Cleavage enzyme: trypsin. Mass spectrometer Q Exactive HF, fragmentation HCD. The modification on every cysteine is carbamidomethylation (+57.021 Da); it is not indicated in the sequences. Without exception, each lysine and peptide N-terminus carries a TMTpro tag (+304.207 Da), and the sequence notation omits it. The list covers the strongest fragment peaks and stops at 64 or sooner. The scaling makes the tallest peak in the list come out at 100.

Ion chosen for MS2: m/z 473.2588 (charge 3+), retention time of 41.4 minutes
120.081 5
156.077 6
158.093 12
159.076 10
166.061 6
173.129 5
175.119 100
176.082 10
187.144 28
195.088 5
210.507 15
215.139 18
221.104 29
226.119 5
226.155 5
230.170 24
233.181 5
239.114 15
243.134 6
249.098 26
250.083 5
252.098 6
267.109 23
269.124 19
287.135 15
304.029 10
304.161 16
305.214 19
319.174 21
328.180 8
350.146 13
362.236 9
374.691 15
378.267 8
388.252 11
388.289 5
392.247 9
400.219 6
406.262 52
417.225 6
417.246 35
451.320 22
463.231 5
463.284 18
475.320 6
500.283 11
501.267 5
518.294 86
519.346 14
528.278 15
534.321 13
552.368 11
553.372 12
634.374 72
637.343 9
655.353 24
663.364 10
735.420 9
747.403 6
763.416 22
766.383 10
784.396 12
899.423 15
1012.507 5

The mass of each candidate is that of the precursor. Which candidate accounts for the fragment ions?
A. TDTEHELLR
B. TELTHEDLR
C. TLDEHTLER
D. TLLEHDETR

Pick C, TLDEHTLER.

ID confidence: 0.99
Fragment ions:
* 175.119 = y1
* 518.294 = y4
* 634.374 = b3
* 406.262 = b1
* 417.246 = y3
* 221.104 = int(HT-H2O)
* 187.144 = int(TL-CO)
* 249.098 = int(EH-H2O)
* 655.353 = y5
* 267.109 = int(EH)
* 763.416 = b4
* 319.174 = y5-H2O^2+
* 305.214 = whole tag
* 215.139 = int(TL)
* 304.161 = y2
* 239.114 = int(HT)
* 287.135 = y2-NH3
* 899.423 = y7
* 519.346 = b2
* 784.396 = y6
* 158.093 = y1-NH3
* 500.283 = y4-H2O
* 766.383 = y6-H2O
* 637.343 = y5-H2O
* 735.420 = a4
* 328.180 = y5^2+
* 378.267 = a1
* 400.219 = y3-NH3
* 243.134 = int(LE)
* 1012.507 = y8
* 501.267 = b6^2+